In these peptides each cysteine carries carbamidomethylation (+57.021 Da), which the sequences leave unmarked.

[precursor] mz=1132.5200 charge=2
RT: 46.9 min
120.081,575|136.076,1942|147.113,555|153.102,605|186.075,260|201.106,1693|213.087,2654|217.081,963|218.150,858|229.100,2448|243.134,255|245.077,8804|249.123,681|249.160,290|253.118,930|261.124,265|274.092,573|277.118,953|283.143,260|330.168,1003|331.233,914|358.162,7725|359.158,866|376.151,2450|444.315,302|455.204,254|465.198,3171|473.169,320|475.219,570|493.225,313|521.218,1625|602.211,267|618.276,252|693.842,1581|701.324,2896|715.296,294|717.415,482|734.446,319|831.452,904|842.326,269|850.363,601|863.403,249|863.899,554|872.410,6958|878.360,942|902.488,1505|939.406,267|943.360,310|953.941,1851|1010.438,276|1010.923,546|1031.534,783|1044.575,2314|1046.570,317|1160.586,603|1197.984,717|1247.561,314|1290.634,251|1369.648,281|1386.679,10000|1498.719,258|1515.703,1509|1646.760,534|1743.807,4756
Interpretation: DELYPMEPEEEANGSEILAK - confident
Theoretical neutral mass: 2263.0202 Da
Error: +2.3 ppm
Explained intensity: 72%
Protein's organism: Homo sapiens
Assignments: 1386.68 y13; 245.08 b2; 358.16 b3; 872.41 y16(2+); 1743.81 y16; 229.10 int PM; 136.08 imm(Y); 953.94 y17(2+); 201.11 int PM-28; 521.22 b4; 693.84 y13(2+); 1515.70 y14; 902.49 y9; 330.17 a3; 217.08 a2; 878.36 b7; 331.23 y3; 831.45 y8; 218.15 y2; 1031.53 y10; 1160.59 y11; 850.36 a7; 147.11 y1; 863.90 y16-17(2+); 1646.76 y15; 717.42 y7; 444.32 y4; 1369.65 y13-17; 261.12 int YP; 243.13 int EL; 618.28 b5; 863.40 y16-18(2+)

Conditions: The sample was taken from Homo sapiens. Method used for fragmentation: HCD.